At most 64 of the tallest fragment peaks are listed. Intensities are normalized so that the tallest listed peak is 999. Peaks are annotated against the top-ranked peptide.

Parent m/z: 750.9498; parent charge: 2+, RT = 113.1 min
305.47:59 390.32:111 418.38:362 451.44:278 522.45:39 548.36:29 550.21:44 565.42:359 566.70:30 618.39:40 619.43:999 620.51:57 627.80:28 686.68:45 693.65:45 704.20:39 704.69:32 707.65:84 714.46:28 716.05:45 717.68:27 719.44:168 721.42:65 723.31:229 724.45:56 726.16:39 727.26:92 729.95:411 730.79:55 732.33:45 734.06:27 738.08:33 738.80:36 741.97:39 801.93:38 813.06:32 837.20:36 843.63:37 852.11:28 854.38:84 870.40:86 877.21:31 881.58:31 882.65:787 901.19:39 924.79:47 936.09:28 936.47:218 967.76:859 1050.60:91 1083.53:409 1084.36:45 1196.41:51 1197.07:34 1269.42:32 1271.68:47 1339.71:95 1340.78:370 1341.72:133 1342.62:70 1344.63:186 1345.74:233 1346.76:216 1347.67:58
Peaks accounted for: 619.43 -> y3, 882.65 -> b4, 1083.53 -> y6, 418.38 -> b1, 565.42 -> b2, 451.44 -> y1, 723.31 -> a3, 936.47 -> y5, 390.32 -> a1, 1050.60 -> b6, 620.51 -> y3 isotope, 1084.36 -> y6 isotope, 741.97 -> prec-H2O^2+, 522.45 -> y2
Candidate: (tmtpro)-LFWMPAK(tmtpro) (0.90)
PTMs: a TMTpro tag on the N-terminus and a TMTpro tag on K7 | Calculated mass: 1499.8820 Da | Precursor error: +2.0 ppm | Matched intensity: 47% | Bonds covered: 5 of 6 | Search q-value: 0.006 | Protein match: Sodium-driven chloride bicarbonate exchanger (Slc4a10, Q5DTL9) | Location: 961-967 | Organism: Mus musculus | Measured neutral mass: 1499.885 Da | Residues whose order the peaks leave open: W3-M4

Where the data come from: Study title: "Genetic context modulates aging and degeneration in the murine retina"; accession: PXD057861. Biological source: Mus musculus. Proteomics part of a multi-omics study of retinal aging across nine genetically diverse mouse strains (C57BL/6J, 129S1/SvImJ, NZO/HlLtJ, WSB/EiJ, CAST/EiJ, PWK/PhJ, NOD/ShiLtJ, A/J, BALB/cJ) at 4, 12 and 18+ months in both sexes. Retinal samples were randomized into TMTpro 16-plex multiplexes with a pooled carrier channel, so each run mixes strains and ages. Recorded for this sample: material: retina; mixed conditions: nine mouse strains at 4, 12 and 18 months, both sexes, plus pooled carrier channel. The protein sample was treated with trypsin for digestion. Setup: Orbitrap Eclipse, CID. Expect fragment mass errors of up to 0.5 m/z.